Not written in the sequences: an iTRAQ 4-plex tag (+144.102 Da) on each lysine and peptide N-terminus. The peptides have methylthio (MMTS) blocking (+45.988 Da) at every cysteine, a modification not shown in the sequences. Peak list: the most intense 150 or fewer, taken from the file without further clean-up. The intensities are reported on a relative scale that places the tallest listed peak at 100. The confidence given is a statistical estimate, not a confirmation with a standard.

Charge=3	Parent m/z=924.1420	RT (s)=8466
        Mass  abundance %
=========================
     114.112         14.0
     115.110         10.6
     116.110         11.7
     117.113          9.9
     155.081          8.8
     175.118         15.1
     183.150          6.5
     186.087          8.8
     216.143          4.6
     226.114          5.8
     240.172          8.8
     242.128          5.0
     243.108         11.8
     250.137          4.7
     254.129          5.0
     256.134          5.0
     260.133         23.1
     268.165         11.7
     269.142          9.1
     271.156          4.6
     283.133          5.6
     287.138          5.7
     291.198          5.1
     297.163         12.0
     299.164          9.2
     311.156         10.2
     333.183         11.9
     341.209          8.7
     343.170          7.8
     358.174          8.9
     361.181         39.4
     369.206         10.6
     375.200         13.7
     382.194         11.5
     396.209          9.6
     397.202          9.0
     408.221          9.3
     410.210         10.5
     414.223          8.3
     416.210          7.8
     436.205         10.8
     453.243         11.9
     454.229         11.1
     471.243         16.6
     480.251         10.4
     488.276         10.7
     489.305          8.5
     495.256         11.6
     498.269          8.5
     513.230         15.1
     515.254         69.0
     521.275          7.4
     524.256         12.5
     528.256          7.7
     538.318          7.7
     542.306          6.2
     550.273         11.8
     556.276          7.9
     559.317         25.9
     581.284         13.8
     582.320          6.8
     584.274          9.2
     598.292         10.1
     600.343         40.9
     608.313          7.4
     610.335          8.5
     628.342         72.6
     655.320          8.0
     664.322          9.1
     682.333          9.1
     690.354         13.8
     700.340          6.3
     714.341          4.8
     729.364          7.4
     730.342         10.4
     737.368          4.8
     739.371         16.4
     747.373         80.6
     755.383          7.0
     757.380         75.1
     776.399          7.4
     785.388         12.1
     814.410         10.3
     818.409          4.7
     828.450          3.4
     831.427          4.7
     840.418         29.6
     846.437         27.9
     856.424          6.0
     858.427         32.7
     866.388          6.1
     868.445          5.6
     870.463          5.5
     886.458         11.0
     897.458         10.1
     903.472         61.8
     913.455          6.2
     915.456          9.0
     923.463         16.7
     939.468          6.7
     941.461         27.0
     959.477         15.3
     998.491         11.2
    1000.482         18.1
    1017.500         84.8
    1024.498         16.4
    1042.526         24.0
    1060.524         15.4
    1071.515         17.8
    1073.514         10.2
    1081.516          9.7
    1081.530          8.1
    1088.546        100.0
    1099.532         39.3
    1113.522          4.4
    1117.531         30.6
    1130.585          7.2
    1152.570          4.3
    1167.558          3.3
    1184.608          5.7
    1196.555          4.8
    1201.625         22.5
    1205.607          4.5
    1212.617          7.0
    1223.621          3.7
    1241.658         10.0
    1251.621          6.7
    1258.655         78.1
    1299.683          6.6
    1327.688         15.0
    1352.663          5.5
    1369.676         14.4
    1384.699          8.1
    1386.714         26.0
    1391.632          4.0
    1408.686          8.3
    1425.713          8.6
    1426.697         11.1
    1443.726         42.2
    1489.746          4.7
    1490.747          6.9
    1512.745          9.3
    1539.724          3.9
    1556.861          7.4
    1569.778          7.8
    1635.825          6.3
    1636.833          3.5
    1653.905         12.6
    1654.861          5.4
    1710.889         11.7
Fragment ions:
mz,ion
175.118,y1
375.200,y3
488.276,y4
559.317,y5
690.354,y6
747.373,y7
846.437,y8
903.472,y9
1017.500,y10
1088.546,y11
1201.625,y12
1258.655,y13
1386.714,y14
1443.726,y15
1710.889,y18
1205.607,y25++
260.133,b1
361.181,b2
515.254,b4
628.342,b5
757.380,b6
858.427,b7
959.477,b8
1060.524,b9
1117.531,b10
1327.688,b12
1384.699,b13
1512.745,b14
1569.778,b15
287.138,y2-NH3
358.174,y3-NH3
271.156,y5-H2O++
729.364,y7-H2O
730.342,y7-NH3
828.450,y8-H2O
1000.482,y10-NH3
1071.515,y11-NH3
1184.608,y12-NH3
1369.676,y14-NH3
1425.713,y15-H2O
1426.697,y15-NH3
1635.825,y17-H2O
897.458,y19-H2O++
343.170,b2-H2O
610.335,b5-H2O
739.371,b6-H2O
840.418,b7-H2O
941.461,b8-H2O
1042.526,b9-H2O
1099.532,b10-H2O
333.183,a2
600.343,a5
1299.683,a12
155.081,internal-PG
186.087,internal-GQ
243.108,internal-GQG
268.165,internal-PGI
453.243,internal-PLGQG
114.112,reporter
115.110,reporter
116.110,reporter
117.113,reporter
1636.833,y17-H2O 13C
ID: DTPGIETTTGPLGQGLANGVGMALAER (prob. 99%)
Precursor error: -1.7 ppm; Matched intensity: 68%; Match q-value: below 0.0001; Protein match: Transketolase (tkt-2, B7JBD0)

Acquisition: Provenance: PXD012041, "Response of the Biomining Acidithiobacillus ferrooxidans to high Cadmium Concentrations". The biological source of the sample is Acidithiobacillus ferrooxidans ATCC 53993. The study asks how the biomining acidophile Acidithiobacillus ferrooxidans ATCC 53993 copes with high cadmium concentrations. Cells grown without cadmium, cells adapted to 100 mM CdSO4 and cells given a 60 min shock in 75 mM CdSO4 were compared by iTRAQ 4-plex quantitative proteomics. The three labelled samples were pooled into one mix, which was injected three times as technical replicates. The sample: strain: ATCC 53993; material: cells; itraq mix: control (114), adapted to 100 mM CdSO4 (115), 60 min shock in 75 mM CdSO4 (116). Cleaved with trypsin. MS instrument: TripleTOF 5600.